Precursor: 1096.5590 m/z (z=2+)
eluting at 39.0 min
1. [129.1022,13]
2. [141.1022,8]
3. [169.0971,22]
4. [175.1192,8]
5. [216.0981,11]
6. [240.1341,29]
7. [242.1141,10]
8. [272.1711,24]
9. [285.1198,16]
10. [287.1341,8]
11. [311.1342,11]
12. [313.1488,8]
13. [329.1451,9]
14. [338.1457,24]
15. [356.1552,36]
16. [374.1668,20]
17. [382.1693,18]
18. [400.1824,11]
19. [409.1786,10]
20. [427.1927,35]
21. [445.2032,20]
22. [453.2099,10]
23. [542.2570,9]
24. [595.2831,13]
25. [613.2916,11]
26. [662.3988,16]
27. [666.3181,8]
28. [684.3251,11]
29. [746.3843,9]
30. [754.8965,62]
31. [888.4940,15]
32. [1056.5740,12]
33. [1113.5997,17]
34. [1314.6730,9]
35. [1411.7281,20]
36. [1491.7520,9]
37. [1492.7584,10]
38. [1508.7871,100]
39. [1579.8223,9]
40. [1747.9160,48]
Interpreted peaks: y1 175.1192; y2 272.1711; y5 662.3988; y7 888.4940; y9 1056.5740; y10 1113.5997; y12 1314.6730; y13 1411.7281; y14 1508.7871; y14++ 754.8965; y15 1579.8223; y17 1747.9160; b3 216.0981; b5 374.1668; b6 445.2032; b7 542.2570; b8 613.2916; b9 684.3251; y14-NH3 1491.7520; y14-NH3++ 746.3843; b4-H2O 285.1198; b5-H2O 356.1552; b6-H2O 427.1927; b8-H2O 595.2831; b9-H2O 666.3181; int(AP-CO) 141.1022; int(AP) 169.0971; int(AAP) 240.1341; int(GASA) 287.1341; int(PPSNG) 453.2099; y14-NH3 iso1 1492.7584
Rank 1: SGASAAPAAPPSNGPAPEKYVPR (99%)
PTMs: none
Chemical formula: C96H150N28O31
Monoisotopic mass: 2191.1022 Da
Error: +0.6 ppm
Share of listed intensity explained: 85%
Cleavages seen: 14 of 22
Residues the ladder does not order: S1-A3, S4-A5, S12-N13, P15-A16, P17-E18, K19-V21

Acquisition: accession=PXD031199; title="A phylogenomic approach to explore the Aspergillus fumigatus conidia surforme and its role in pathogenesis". The sample: material: conidial surface peptides (trypsin shaving); medium: potato dextrose agar. Cleaved with trypsin. Instrument: Q Exactive HF.